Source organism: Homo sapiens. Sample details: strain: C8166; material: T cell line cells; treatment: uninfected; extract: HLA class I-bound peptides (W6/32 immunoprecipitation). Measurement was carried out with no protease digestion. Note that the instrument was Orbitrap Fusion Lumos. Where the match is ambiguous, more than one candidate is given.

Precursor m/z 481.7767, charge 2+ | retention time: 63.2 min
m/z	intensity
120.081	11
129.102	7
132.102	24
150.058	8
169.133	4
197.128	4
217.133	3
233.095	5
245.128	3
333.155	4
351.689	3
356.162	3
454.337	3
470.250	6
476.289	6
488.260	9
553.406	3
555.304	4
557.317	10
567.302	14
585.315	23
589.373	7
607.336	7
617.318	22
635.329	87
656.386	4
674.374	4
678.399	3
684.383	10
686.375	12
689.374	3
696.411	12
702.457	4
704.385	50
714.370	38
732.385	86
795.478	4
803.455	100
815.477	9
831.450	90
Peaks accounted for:
  132.102 y1 +L
  815.477 y7
  245.128 b2 +FP
  635.329 b5 +RFS
  732.385 b6 +P
  831.450 b7 +V
  617.318 b5-H2O
  714.370 b6-H2O
  217.133 a2
  607.336 a5
  704.385 a6
  803.455 a7
  169.133 int(PV-CO)
  197.128 int(PV)
  488.260 int(PRFS)
  585.315 int(PRFSP)
  684.383 int(PRFSPV)
  120.081 F immonium
Best hit: FPRFSPVL
Confidence: high, 98%
Modifications: none
Matched intensity: 82%
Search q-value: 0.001
From protein: Aladin (AAAS, Q9NRG9)
Position in protein: 491-498
Neutral mass: 961.539 Da